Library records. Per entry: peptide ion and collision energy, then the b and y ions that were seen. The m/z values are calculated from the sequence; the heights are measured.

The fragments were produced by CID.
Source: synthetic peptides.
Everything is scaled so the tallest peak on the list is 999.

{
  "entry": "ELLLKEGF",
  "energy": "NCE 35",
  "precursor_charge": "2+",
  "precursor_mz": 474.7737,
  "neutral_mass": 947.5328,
  "peakList": [[166.086,140,"y_1"],[223.108,90,"y_2"],[240.626,10,"y_4++"],[243.134,100,"b_2"],[352.150,100,"y_3"],[353.710,340,"y_6++"],[356.218,70,"b_3"],[392.234,30,"b_7++"],[480.245,999,"y_4"],[593.329,500,"y_5"],[706.413,230,"y_6"],[783.461,70,"b_7"]]
}

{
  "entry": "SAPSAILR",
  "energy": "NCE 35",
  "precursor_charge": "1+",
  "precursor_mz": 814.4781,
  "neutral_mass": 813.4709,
  "peakList": [[256.129,468,"b_3"],[288.203,170,"y_2"],[343.161,64,"b_4"],[401.287,128,"y_3"],[414.198,446,"b_5"],[472.324,361,"y_4"],[527.282,638,"b_6"],[559.356,85,"y_5"],[640.366,298,"b_7"],[656.409,999,"y_6"],[727.446,170,"y_7"]]
}

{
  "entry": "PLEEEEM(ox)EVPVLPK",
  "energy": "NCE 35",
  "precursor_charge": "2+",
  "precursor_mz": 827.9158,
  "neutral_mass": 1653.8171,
  "peakList": [[244.166,100,"y_2"],[340.187,60,"b_3"],[357.250,150,"y_3"],[391.245,10,"y_7++"],[456.318,10,"y_4"],[469.229,70,"b_4"],[529.284,30,"y_9++"],[553.371,999,"y_5"],[593.805,20,"y_10++"],[598.272,100,"b_5"],[652.439,100,"y_6"],[658.326,20,"y_11++"],[722.847,50,"y_12++"],[727.314,150,"b_6"],[779.389,20,"y_13++"],[781.482,120,"y_7"],[874.350,90,"b_7"],[928.517,100,"y_8"],[1003.392,150,"b_8"],[1057.560,160,"y_9"],[1102.461,839,"b_9"],[1186.602,130,"y_10"],[1199.514,50,"b_10"],[1298.582,230,"b_11"],[1315.645,110,"y_11"],[1411.666,410,"b_12"],[1444.688,80,"y_12"],[1508.719,30,"b_13"]]
}

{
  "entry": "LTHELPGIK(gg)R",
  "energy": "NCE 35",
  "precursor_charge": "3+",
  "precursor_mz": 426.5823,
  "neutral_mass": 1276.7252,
  "peakList": [[175.119,60,"y_1"],[176.603,10,"b_3++"],[209.132,30,"y_2++"],[215.139,50,"b_2"],[265.674,80,"y_3++"],[297.666,40,"b_5++"],[342.711,999,"y_5++"],[346.192,110,"b_6++"],[352.198,30,"b_3"],[374.703,190,"b_7++"],[399.253,70,"y_6++"],[417.257,739,"y_2"],[431.245,20,"b_8++"],[463.775,50,"y_7++"],[481.241,90,"b_4"],[530.341,110,"y_3"],[532.304,250,"y_8++"],[552.314,40,"b_9++"],[582.828,320,"y_9++"],[587.362,260,"y_4"],[594.325,290,"b_5"],[684.415,90,"y_5"],[748.399,150,"b_7"],[861.483,20,"b_8"]]
}

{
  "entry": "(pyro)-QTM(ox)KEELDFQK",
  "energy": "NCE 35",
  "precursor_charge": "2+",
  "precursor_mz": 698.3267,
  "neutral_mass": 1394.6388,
  "peakList": [[275.171,70,"y_2"],[360.122,100,"b_3"],[373.655,10,"b_6++"],[422.240,999,"y_3"],[487.710,20,"b_8++"],[488.217,110,"b_4"],[518.769,100,"y_8++"],[537.267,470,"y_4"],[592.287,80,"y_9++"],[617.260,190,"b_5"],[625.274,20,"b_10++"],[650.351,480,"y_5"],[746.303,210,"b_6"],[779.393,659,"y_6"],[859.387,200,"b_7"],[908.436,739,"y_7"],[974.414,999,"b_8"],[1036.531,150,"y_8"],[1121.482,130,"b_9"],[1249.541,170,"b_10"]]
}

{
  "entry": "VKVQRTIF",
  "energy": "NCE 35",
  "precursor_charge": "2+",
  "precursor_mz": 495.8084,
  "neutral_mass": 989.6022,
  "peakList": [[166.086,70,"y_1"],[228.171,180,"b_2"],[279.170,20,"y_2"],[327.239,80,"b_3"],[356.727,30,"b_6++"],[380.218,20,"y_3"],[382.227,30,"y_6++"],[413.269,999,"b_7++"],[446.274,460,"y_7++"],[455.298,20,"b_4"],[536.319,80,"y_4"],[611.399,40,"b_5"],[664.378,290,"y_5"],[712.446,50,"b_6"],[763.446,899,"y_6"],[825.531,80,"b_7"]]
}

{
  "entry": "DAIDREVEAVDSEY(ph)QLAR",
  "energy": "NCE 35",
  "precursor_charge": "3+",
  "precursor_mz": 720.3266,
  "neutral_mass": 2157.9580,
  "peakList": [[244.153,30,"y_4++"],[246.156,170,"y_2"],[286.145,50,"b_5++"],[300.155,30,"b_3"],[350.667,10,"b_6++"],[359.240,100,"y_3"],[365.668,10,"y_5++"],[400.201,10,"b_7++"],[415.182,30,"b_4"],[430.189,40,"y_6++"],[464.722,90,"b_8++"],[473.705,440,"y_7++"],[487.299,180,"y_4"],[500.241,420,"b_9++"],[531.219,440,"y_8++"],[549.775,390,"b_10++"],[571.283,210,"b_5"],[580.753,190,"y_9++"],[607.288,310,"b_11++"],[616.271,180,"y_10++"],[650.804,140,"b_12++"],[680.793,70,"y_11++"],[700.326,230,"b_6"],[730.328,519,"y_5"],[794.848,30,"y_13++"],[799.394,190,"b_7"],[836.841,160,"b_14++"],[859.371,170,"y_6"],[872.899,50,"y_14++"],[900.870,140,"b_15++"],[928.437,220,"b_8"],[930.412,100,"y_15++"],[946.403,250,"y_7"],[957.412,999,"b_16++"],[986.954,70,"y_16++"],[992.930,879,"b_17++"],[999.474,440,"b_9"],[1022.473,10,"y_17++"],[1061.430,470,"y_8"],[1098.543,490,"b_10"],[1160.498,40,"y_9"],[1213.570,150,"b_11"],[1231.535,10,"y_10"],[1300.602,10,"b_12"]]
}

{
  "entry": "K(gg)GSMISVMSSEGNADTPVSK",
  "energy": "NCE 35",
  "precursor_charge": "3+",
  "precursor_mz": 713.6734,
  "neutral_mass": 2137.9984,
  "peakList": [[215.637,30,"y_4++"],[234.145,190,"y_2"],[266.160,10,"y_5++"],[300.167,30,"b_2"],[316.165,10,"b_5++"],[323.674,20,"y_6++"],[333.213,40,"y_3"],[359.193,20,"y_7++"],[387.199,40,"b_3"],[409.215,40,"b_7++"],[416.214,20,"y_8++"],[430.266,999,"y_4"],[444.725,40,"y_9++"],[474.736,130,"b_8++"],[509.246,130,"y_10++"],[518.239,180,"b_4"],[531.314,390,"y_5"],[552.762,170,"y_11++"],[561.768,160,"b_10++"],[596.278,170,"y_12++"],[626.289,589,"b_11++"],[631.323,290,"b_5"],[646.341,789,"y_6"],[654.800,150,"b_12++"],[661.798,270,"y_13++"],[717.378,20,"y_7"],[718.355,70,"b_6"],[747.340,470,"b_14++"],[754.849,80,"y_15++"],[804.853,609,"b_15++"],[811.391,40,"y_16++"],[817.424,320,"b_7"],[831.421,240,"y_8"],[855.377,450,"b_16++"],[876.911,70,"y_17++"],[888.442,769,"y_9"],[903.904,70,"b_17++"],[920.427,50,"y_18++"],[948.464,260,"b_8"],[953.438,539,"b_18++"],[996.954,330,"b_19++"],[1017.485,160,"y_10"],[1035.496,80,"b_9"],[1104.517,110,"y_11"],[1122.528,50,"b_10"],[1191.549,70,"y_12"],[1251.571,20,"b_11"],[1308.592,10,"b_12"],[1322.589,10,"y_13"]]
}

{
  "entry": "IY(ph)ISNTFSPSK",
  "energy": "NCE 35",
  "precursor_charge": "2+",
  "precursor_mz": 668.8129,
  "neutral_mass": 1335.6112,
  "peakList": [[234.145,30,"y_2"],[331.198,220,"y_3"],[357.121,689,"b_2"],[418.230,240,"y_4"],[470.205,300,"b_3"],[557.237,90,"b_4"],[565.298,150,"y_5"],[612.271,10,"y_10++"],[772.328,50,"b_6"],[780.389,180,"y_7"],[867.421,629,"y_8"],[919.396,70,"b_7"],[980.505,999,"y_9"],[1006.428,50,"b_8"],[1223.534,120,"y_10"]]
}

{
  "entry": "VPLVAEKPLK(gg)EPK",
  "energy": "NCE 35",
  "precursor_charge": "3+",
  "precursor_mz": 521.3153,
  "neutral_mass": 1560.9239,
  "peakList": [[197.128,80,"b_2"],[244.166,200,"y_2"],[310.213,200,"b_3"],[409.281,120,"b_4"],[413.245,200,"y_6++"],[477.293,80,"y_7++"],[541.814,80,"y_8++"],[577.332,639,"y_9++"],[609.361,40,"b_6"],[626.867,919,"y_10++"],[659.890,280,"b_11++"],[683.409,999,"y_11++"],[731.935,519,"y_12++"],[825.483,120,"y_6"]]
}

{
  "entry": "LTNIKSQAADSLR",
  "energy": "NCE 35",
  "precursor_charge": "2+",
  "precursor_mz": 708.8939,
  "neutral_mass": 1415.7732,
  "peakList": [[215.139,10,"b_2"],[288.203,10,"y_2"],[329.182,170,"b_3"],[375.235,260,"y_3"],[424.217,30,"y_8++"],[442.266,140,"b_4"],[488.265,90,"y_9++"],[490.262,80,"y_4"],[544.807,50,"y_10++"],[561.299,120,"y_5"],[565.296,10,"b_11++"],[570.361,30,"b_5"],[601.828,290,"y_11++"],[621.838,30,"b_12++"],[632.336,180,"y_6"],[652.352,170,"y_12++"],[657.393,120,"b_6"],[760.395,170,"y_7"],[785.452,40,"b_7"],[847.427,999,"y_8"],[856.489,40,"b_8"],[927.526,40,"b_9"],[975.522,549,"y_9"],[1042.553,140,"b_10"],[1088.606,80,"y_10"],[1202.649,40,"y_11"],[1242.669,20,"b_12"]]
}

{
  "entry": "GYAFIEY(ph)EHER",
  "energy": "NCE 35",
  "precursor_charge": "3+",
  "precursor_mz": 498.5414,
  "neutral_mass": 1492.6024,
  "peakList": [[175.119,20,"y_1"],[221.092,100,"b_2"],[292.129,70,"b_3"],[407.150,80,"y_5++"],[439.198,40,"b_4"],[441.220,10,"y_3"],[471.671,80,"y_6++"],[528.213,240,"y_7++"],[552.282,20,"b_5"],[601.748,440,"y_8++"],[637.266,999,"y_9++"],[681.324,20,"b_6"],[813.293,20,"y_5"]]
}

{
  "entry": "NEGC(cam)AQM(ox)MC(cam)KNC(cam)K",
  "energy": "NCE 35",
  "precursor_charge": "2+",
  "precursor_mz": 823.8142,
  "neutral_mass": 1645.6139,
  "peakList": [[244.093,41,"b_2"],[301.114,68,"b_3"],[307.143,55,"y_2"],[421.186,205,"y_3"],[461.145,82,"b_4"],[532.182,96,"b_5"],[549.281,110,"y_4"],[593.745,110,"y_9++"],[660.241,68,"b_6"],[670.746,520,"b_11++"],[673.761,150,"y_10++"],[702.271,999,"y_11++"],[709.312,342,"y_5"],[750.761,55,"b_12++"],[766.793,397,"y_12++"],[807.276,315,"b_7"],[938.316,27,"b_8"],[987.388,410,"y_7"],[1098.347,55,"b_9"],[1115.446,260,"y_8"],[1186.484,233,"y_9"],[1226.442,68,"b_10"],[1340.485,27,"b_11"],[1346.514,55,"y_10"],[1403.536,96,"y_11"],[1500.516,96,"b_12"]]
}

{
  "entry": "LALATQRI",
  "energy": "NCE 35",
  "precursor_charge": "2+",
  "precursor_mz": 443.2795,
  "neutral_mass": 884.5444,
  "peakList": [[185.128,583,"b_2"],[288.203,166,"y_2"],[298.213,416,"b_3"],[351.219,833,"y_6++"],[369.250,666,"b_4"],[377.732,333,"b_7++"],[416.262,333,"y_3"],[470.297,166,"b_5"],[517.309,833,"y_4"],[588.346,833,"y_5"],[701.430,999,"y_6"],[754.457,83,"b_7"]]
}